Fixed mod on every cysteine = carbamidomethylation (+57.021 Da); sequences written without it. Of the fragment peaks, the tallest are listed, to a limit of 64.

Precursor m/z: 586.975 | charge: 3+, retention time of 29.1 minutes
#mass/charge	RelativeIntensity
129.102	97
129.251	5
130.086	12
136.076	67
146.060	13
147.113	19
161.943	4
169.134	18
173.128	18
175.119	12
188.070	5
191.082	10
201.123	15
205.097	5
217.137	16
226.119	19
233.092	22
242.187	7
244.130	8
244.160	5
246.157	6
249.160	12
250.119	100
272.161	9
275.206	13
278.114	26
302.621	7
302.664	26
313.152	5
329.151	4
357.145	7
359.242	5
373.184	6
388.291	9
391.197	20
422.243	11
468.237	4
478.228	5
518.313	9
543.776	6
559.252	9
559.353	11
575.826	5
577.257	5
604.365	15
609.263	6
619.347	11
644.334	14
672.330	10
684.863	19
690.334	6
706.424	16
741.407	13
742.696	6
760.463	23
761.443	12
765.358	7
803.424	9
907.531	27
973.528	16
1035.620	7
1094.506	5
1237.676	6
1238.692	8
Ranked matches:
1. NYLMSDKFGVSELKK | almost certain, 99%
Modified residues: none; Theoretical neutral mass: 1757.9022 Da; Bond coverage: 11 of 14; From protein: Protein disulfide-isomerase (EmuJ_001022300, A0A068YGS7); Taxon: Echinococcus multilocularis; Measured neutral mass: 1757.903 Da; Residues the ladder does not order: N1-Y2, G9-V10, S11-E12
Peaks accounted for:
250.12 → a2+
129.10 → y1-H2O+
136.08 → immonium Y
907.53 → y8+
278.11 → b2+
760.46 → y7+
391.20 → b3+
147.11 → y1+
684.86 → y12++
604.37 → y5+
741.41 → y13++
275.21 → y2+
130.09 → y1-NH3+
619.35 → y11++
388.29 → y3+
518.31 → y9++
244.13 → internal DK
1035.62 → y9+
242.19 → internal LK
609.26 → b5+
373.18 → b3-H2O+
1237.68 → y11+
205.10 → internal FG
478.23 → internal SDKF
575.83 → y10++

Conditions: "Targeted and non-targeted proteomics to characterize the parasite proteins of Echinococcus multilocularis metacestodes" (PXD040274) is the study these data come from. The biological source of the sample is Echinococcus multilocularis. Recorded for this sample: material: metacestode vesicle tissue; method: nanoLC C18, Q Exactive, data-dependent label-free. Digestion protease: trypsin. Fragmentation mode: HCD.